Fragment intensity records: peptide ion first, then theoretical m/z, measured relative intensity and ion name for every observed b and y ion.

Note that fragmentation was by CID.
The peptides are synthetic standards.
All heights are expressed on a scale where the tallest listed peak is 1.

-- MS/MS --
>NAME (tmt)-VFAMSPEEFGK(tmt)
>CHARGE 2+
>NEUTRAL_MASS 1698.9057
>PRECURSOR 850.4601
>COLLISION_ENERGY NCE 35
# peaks
329.239|0.290 b_1,376.276|0.080 y_1,
433.297|0.120 y_2,468.255|0.020 y_6²⁺,
476.307|0.300 b_2,547.344|0.490 b_3,
577.292|0.040 y_8²⁺,580.366|0.320 y_3,
612.810|0.020 y_9²⁺,678.385|0.660 b_4,
686.344|0.020 y_10²⁺,709.408|0.220 y_4,
765.417|0.760 b_5,838.451|0.040 y_5,
935.504|1.000 y_6,991.512|0.140 b_7,
1022.536|0.590 y_7,1120.555|0.200 b_8,
1153.576|0.360 y_8,1224.613|0.310 y_9,
1267.623|0.090 b_9,1324.645|0.050 b_10,
1371.682|0.520 y_10

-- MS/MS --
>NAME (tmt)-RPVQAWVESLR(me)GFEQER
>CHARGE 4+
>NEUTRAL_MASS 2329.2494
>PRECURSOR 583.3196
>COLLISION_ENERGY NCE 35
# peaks
175.119|0.180 y_1,193.639|0.030 b_1²⁺,
242.166|0.010 b_2²⁺,291.700|0.050 b_3²⁺,
304.162|0.030 y_2,312.495|0.020 y_7³⁺,
354.669|0.020 y_5²⁺,355.729|0.210 b_4²⁺,
379.200|0.030 y_9³⁺,383.180|0.040 y_6²⁺,
386.271|0.080 b_1,391.248|0.160 b_5²⁺,
422.214|0.020 y_10³⁺,432.220|0.390 y_3,
455.237|0.050 y_11³⁺,468.238|0.060 y_7²⁺,
483.324|0.080 b_2,484.287|0.660 b_6²⁺,
517.263|0.240 y_12³⁺,522.642|0.450 b_11³⁺,
524.780|0.130 y_8²⁺,533.822|0.660 b_7²⁺,
540.943|0.060 y_13³⁺,541.649|0.170 b_12³⁺,
561.263|0.260 y_4,568.296|0.880 y_9²⁺,
590.672|0.210 b_13³⁺,598.343|0.750 b_8²⁺,
616.651|0.030 y_15³⁺,632.818|0.660 y_10²⁺,
633.686|1.000 b_14³⁺,641.859|0.390 b_9²⁺,
649.002|0.030 y_16³⁺,676.372|0.480 b_15³⁺,
682.352|0.860 y_11²⁺,698.401|0.360 b_10²⁺,
708.331|0.270 y_5,710.451|0.630 b_4,
719.387|0.040 b_16³⁺,765.353|0.810 y_6,
775.392|0.760 y_12²⁺,781.488|0.110 b_5,
783.459|0.050 b_11²⁺,810.910|0.680 y_13²⁺,
811.970|0.300 b_12²⁺,874.939|0.070 y_14²⁺,
885.504|0.040 b_13²⁺,924.474|0.030 y_15²⁺,
935.469|0.030 y_7,950.026|0.240 b_14²⁺,
967.568|0.080 b_6,973.000|0.160 y_16²⁺,
1014.055|0.160 b_15²⁺,1066.636|0.030 b_7,
1195.678|0.010 b_8,1264.628|0.010 y_10,
1282.711|0.020 b_9

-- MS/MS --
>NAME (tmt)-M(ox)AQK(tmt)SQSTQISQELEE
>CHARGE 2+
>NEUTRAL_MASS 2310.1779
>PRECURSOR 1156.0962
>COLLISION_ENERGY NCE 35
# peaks
377.206|0.017 b_1,519.230|0.017 y_4,
576.301|0.034 b_3,647.288|0.034 y_5,
668.868|0.034 b_8²⁺,732.898|0.362 b_9²⁺,
734.320|0.086 y_6,789.440|0.414 b_10²⁺,
832.956|0.207 b_11²⁺,847.404|0.052 y_7,
868.449|0.017 y_13²⁺,896.985|0.224 b_12²⁺,
932.479|0.017 y_14²⁺,933.559|0.155 b_4,
961.506|0.776 b_13²⁺,975.463|0.017 y_8,
1018.048|0.845 b_14²⁺,1020.591|0.052 b_5,
1076.511|0.017 y_9,1082.570|1.000 b_15²⁺,
1235.682|0.052 b_7,1336.729|0.103 b_8,
1378.633|0.034 y_12,1464.788|0.121 b_9,
1577.872|0.241 b_10,1664.904|0.069 b_11,
1735.891|0.034 y_13,1863.950|0.017 y_14,
1934.987|0.052 y_15

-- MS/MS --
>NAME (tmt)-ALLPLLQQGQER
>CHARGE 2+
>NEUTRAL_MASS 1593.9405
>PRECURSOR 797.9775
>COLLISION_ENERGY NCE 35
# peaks
301.207|0.230 b_1,414.291|0.430 b_2,
489.242|0.040 y_4,527.375|0.490 b_3,
534.793|0.010 y_9²⁺,617.300|0.030 y_5,
624.428|0.020 b_4,737.512|0.080 b_5,
745.359|0.060 y_6,850.596|0.080 b_6,
858.443|0.060 y_7,971.527|0.030 y_8,
978.655|0.050 b_7,1068.580|1.000 y_9,
1106.714|0.020 b_8,1163.735|0.020 b_9,
1181.664|0.200 y_10,1291.794|0.010 b_10,
1294.748|0.120 y_11,1420.836|0.050 b_11

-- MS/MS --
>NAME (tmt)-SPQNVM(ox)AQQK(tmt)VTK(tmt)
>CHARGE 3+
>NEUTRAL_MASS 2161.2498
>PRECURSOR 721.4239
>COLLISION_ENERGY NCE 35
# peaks
317.202|0.333 b_1,477.323|0.333 y_2,
923.535|1.000 y_12²⁺,973.497|0.333 b_7

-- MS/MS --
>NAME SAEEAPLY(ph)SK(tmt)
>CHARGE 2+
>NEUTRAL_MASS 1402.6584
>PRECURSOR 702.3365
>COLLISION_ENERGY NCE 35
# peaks
288.119|0.070 b_3,376.276|0.110 y_1,
417.162|0.060 b_4,458.741|0.320 y_5²⁺,
463.308|0.160 y_2,488.199|0.300 b_5,
494.259|0.110 y_6²⁺,558.781|0.040 y_7²⁺,
585.251|0.020 b_6,623.302|0.080 y_8²⁺,
658.820|0.070 y_9²⁺,706.337|0.010 y_3,
819.422|0.020 y_4,916.474|1.000 y_5,
941.365|0.080 b_8,987.511|0.090 y_6,
1028.397|0.040 b_9,1116.554|0.020 y_7

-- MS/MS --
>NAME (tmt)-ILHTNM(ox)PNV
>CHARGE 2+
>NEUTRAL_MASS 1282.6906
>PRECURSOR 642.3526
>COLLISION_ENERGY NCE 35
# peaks
232.129|0.026 y_2,329.182|0.579 y_3,
343.254|0.079 b_1,404.748|0.105 b_5²⁺,
456.338|0.132 b_2,476.217|0.132 y_4,
478.265|0.658 b_6²⁺,526.792|0.105 b_7²⁺,
583.813|0.684 b_8²⁺,590.260|0.053 y_5,
593.397|0.342 b_3,691.308|0.053 y_6,
694.445|0.105 b_4,808.488|0.290 b_5,
828.367|0.079 y_7,941.451|0.105 y_8,
955.523|1.000 b_6